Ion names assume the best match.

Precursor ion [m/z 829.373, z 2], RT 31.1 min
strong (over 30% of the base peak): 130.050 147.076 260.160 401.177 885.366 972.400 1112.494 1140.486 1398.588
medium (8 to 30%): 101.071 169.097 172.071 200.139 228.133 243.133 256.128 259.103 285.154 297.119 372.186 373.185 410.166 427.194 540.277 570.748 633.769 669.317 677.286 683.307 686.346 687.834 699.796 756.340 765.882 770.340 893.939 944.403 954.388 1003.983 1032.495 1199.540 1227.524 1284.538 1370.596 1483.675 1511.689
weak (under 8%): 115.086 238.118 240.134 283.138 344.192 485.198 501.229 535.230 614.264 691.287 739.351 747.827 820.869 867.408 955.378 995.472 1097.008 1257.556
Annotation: 147.076: y_1+ | 260.160: y_2+ | 686.346: y_7+ | 1257.556: y_13+ | 401.177: b_3+ | 683.307: b_6+ | 770.340: b_7+ | 885.366: b_8+ | 972.400: b_9+ | 535.230: b_10++ | 1140.486: b_11+ | 570.748: b_11++ | 1227.524: b_12+ | 614.264: b_12++ | 1284.538: b_13+ | 1398.588: b_14+ | 699.796: b_14++ | 756.340: b_15++ | 130.050: y_1-NH3+ | 243.133: y_2-NH3+ | 501.229: y_5-NH3+ | 669.317: y_7-NH3+ | 954.388: b_9-H2O+ | 955.378: b_9-NH3+ | 633.769: b_13-H2O++ | 691.287: b_14-NH3++ | 747.827: b_15-NH3++ | 373.185: a_3+ | 944.403: a_9+ | 1112.494: a_11+ | 1370.596: a_14+ | 820.869: prec-NH3++ | 169.097: internal PA | 172.071: internal GN | 200.139: internal NL-CO | 228.133: internal NL | 238.118: internal SPA-H2O | 256.128: internal SPA | 259.103: internal SGN | 283.138: internal PGQ | 285.154: internal GNL | 372.186: internal SGNL | 427.194: internal PASGN | 485.198: internal PGQSD | 540.277: internal PASGNL | 101.071: imm(Q)
ID: DERPGQSDSPASGNLQ
Match confidence: firm
Also possible: -
Mods: none
Monoisotopic mass: 1656.7340 Da
Matched intensity: 82%
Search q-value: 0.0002
Species: Drosophila melanogaster
Neutral mass: 1656.731 Da
Termini: one end was not made by the enzyme
Order taken from the database: D1-R3, P4-Q6

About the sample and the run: The sample comes from Drosophila melanogaster. Protease for the digest: trypsin. MS2 spectra: HCD, acquired on Q Exactive.